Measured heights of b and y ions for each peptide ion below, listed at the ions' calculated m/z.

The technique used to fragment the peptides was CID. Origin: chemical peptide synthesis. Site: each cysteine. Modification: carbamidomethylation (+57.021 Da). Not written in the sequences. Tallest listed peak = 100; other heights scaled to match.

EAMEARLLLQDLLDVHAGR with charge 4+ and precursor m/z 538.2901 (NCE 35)
152.092 (0.1) <y3 2+>
175.119 (1.2) <y1>
201.087 (1.8) <b2>
220.622 (1.3) <y4 2+>
232.140 (0.9) <y2>
270.156 (11.8) <y5 2+>
294.171 (0.7) <y8 3+>
303.178 (3.4) <y3>
327.670 (13.4) <y6 2+>
332.127 (2.7) <b3>
332.514 (2.7) <y9 3+>
344.658 (0.3) <b6 2+>
375.200 (17.8) <y10 3+>
384.212 (37.8) <y7 2+>
401.200 (1.5) <b7 2+>
412.895 (32.8) <y11 3+>
440.754 (19.2) <y8 2+>
450.589 (4.8) <y12 3+>
461.170 (2.1) <b4>
488.284 (24.0) <y13 3+>
498.267 (73.0) <y9 2+>
514.284 (10.3) <b9 2+>
532.207 (3.8) <b5>
540.318 (0.1) <y14 3+>
562.296 (100.0) <y10 2+>
563.997 (32.1) <y15 3+>
578.313 (2.4) <b10 2+>
616.661 (0.3) <b16 3+>
618.838 (71.3) <y11 2+>
635.827 (2.7) <b11 2+>
640.340 (0.6) <b17 3+>
650.691 (20.4) <y17 3+>
654.332 (4.1) <y6>
659.347 (2.8) <b18 3+>
674.370 (2.0) <y18 3+>
675.380 (10.4) <y12 2+>
688.308 (1.4) <b6>
692.369 (3.8) <b12 2+>
731.922 (1.3) <y13 2+>
748.911 (1.1) <b13 2+>
767.416 (2.0) <y7>
801.392 (1.0) <b7>
806.424 (0.8) <b14 2+>
855.958 (0.1) <b15 2+>
880.500 (0.9) <y8>
910.013 (0.4) <y16 2+>
914.476 (1.2) <b8>
975.533 (0.2) <y17 2+>
995.527 (0.3) <y9>
1011.052 (5.2) <y18 2+>
1027.560 (0.1) <b9>
1155.619 (0.1) <b10>
1270.646 (0.2) <b11>

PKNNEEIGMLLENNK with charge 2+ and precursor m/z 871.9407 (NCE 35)
261.156 (2.3) <y2>
340.198 (11.4) <b3>
375.199 (22.6) <y3>
413.209 (2.3) <b7 2+>
431.229 (1.5) <y7 2+>
454.241 (6.4) <b4>
504.241 (31.2) <y4>
507.240 (0.4) <b9 2+>
516.281 (2.7) <y9 2+>
583.283 (19.9) <b5>
617.325 (37.7) <y5>
645.324 (0.7) <y11 2+>
712.326 (34.9) <b6>
730.409 (38.7) <y6>
759.367 (4.1) <y13 2+>
798.888 (13.7) <b14 2+>
823.414 (25.2) <y14 2+>
825.410 (75.2) <b7>
861.450 (12.8) <y7>
882.432 (4.8) <b8>
918.471 (100.0) <y8>
1013.472 (32.4) <b9>
1031.555 (48.2) <y9>
1126.556 (37.3) <b10>
1160.598 (35.9) <y10>
1239.640 (34.5) <b11>
1289.641 (7.5) <y11>
1368.683 (29.3) <b12>
1403.683 (10.5) <y12>
1482.726 (6.1) <b13>
1517.726 (32.4) <y13>
1596.769 (1.0) <b14>
1645.821 (0.6) <y14>

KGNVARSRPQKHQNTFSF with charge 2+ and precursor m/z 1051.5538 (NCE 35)
399.235 (3.3) <b4>
400.187 (0.7) <y3>
470.272 (7.0) <b5>
611.860 (4.5) <b11 2+>
615.277 (1.1) <y5>
617.304 (0.9) <y10 2+>
626.373 (28.6) <b6>
680.389 (17.1) <b12 2+>
695.355 (7.8) <y11 2+>
713.405 (18.1) <b7>
743.336 (9.2) <y6>
744.419 (21.2) <b13 2+>
801.440 (52.0) <b14 2+>
852.440 (71.5) <y14 2+>
869.506 (77.0) <b8>
880.395 (63.8) <y7>
901.974 (27.3) <y15 2+>
925.498 (26.0) <b16 2+>
958.996 (35.2) <y16 2+>
966.559 (12.4) <b9>
969.014 (100.0) <b17 2+>
987.506 (61.0) <y17 2+>
1008.490 (33.3) <y8>
1094.618 (29.5) <b10>
1136.548 (2.3) <y9>
1222.713 (35.6) <b11>
1233.601 (95.0) <y10>
1359.772 (6.8) <b12>
1389.702 (23.7) <y11>
1476.734 (43.0) <y12>
1487.830 (1.5) <b13>
1632.835 (1.0) <y13>
1703.872 (0.6) <y14>
1916.984 (0.1) <y16>

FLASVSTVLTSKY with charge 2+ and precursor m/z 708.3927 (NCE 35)
261.160 (20.6) <b2>
310.176 (10.2) <y2>
332.197 (15.0) <b3>
397.208 (20.8) <y3>
406.232 (0.2) <y7 2+>
419.229 (8.3) <b4>
498.256 (49.6) <y4>
499.282 (9.9) <y9 2+>
518.297 (37.3) <b5>
578.316 (2.8) <y11 2+>
605.329 (8.8) <b6>
611.340 (46.4) <y5>
617.856 (66.5) <b12 2+>
634.858 (0.6) <y12 2+>
710.408 (0.1) <y6>
805.445 (24.8) <b8>
811.456 (22.3) <y7>
898.488 (100.0) <y8>
918.529 (22.8) <b9>
997.556 (22.4) <y9>
1019.577 (19.1) <b10>
1084.589 (39.4) <y10>
1106.609 (17.5) <b11>
1155.626 (77.9) <y11>
1234.704 (49.5) <b12>
1268.710 (1.3) <y12>